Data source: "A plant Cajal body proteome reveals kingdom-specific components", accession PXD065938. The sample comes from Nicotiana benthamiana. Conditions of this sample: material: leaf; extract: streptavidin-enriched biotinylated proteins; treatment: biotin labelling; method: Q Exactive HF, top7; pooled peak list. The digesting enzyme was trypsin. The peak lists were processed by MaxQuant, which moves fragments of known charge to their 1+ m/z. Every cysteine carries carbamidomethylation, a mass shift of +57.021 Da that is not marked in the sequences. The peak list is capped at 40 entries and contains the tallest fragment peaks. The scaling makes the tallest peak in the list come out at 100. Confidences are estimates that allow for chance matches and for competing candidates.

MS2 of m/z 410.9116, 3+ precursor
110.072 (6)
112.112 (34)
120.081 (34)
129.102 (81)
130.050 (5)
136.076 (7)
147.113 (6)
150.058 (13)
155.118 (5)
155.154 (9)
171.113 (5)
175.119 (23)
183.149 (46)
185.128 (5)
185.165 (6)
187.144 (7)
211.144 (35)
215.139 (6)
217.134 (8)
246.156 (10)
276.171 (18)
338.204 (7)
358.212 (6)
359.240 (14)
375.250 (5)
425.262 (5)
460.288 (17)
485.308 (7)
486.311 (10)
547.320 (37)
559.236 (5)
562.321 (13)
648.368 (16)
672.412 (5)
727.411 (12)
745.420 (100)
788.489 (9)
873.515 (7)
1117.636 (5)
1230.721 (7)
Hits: {"(+26)-IAFKPTSTIAR": 0.85}
Modifications: an acetaldehyde adduct on the N-terminus | Share of listed intensity explained: 68% | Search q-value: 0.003 | Observed mass: 1229.713 Da | Order not shown by the fragments: I1-A2
Identified fragments: a1 = 112.112, imm. F = 120.081, y1 = 175.119, a2 = 183.149, int. IA = 185.128, int. TI-CO = 187.144, b2 = 211.144, int. TI = 215.139, y2 = 246.156, int. FK = 276.171, b3 = 358.212, y3 = 359.240, y4 = 460.288, b4 = 486.311, y5 = 547.320, y6 = 648.368, y7-H2O = 727.411, y7 = 745.420, y8 = 873.515, p = 1230.721